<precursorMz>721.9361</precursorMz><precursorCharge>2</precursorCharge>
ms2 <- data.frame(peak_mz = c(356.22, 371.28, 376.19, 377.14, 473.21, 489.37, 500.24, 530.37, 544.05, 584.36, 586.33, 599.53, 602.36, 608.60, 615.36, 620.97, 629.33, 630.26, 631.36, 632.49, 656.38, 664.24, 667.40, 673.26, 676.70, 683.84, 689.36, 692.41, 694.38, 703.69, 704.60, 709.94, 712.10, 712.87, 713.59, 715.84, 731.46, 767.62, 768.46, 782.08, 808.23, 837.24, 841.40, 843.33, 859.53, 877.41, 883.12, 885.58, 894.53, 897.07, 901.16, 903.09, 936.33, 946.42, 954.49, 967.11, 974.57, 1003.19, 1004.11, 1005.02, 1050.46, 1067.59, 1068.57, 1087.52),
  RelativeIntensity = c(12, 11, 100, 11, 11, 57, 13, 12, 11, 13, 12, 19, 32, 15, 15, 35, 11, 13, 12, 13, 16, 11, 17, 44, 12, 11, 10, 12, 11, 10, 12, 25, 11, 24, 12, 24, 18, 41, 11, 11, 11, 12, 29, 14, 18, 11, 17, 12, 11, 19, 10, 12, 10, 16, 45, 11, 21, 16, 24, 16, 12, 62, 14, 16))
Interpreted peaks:
mz,ion
376.19,y1
489.37,y2
602.36,y3
731.46,y4
859.53,y5
974.57,y6
1087.52,y7
356.22,b3
841.40,b7
954.49,b8
1067.59,b9
694.38,b6-H2O
584.36,b5 or y3-H2O
712.87,precursor-H2O^2+
377.14,y1 isotope
1068.57,b9 isotope
Putative IDs:
#1 ILELDQELIK[+229.1629] (0.99)
Modifications: a TMT 6/10/11-plex tag on K10; Molecular formula: C63[13C]4H116N13[15N]O20; Monoisotopic mass: 1441.8595 Da; Mass error: -1.3 ppm; Share of listed intensity explained: 40%; Protein match: DNA repair protein RAD50 (RAD50, Q92878); Location: 474-483; Taxon: Homo sapiens; Neutral mass: 1441.858 Da

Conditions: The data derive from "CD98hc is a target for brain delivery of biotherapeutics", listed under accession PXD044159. The origin of the sample is Homo sapiens. Digestion: trypsin. Spectra were acquired by CID fragmentation; the instrument was Orbitrap Fusion. Fragments were measured at unit resolution, so match them within 0.5 m/z.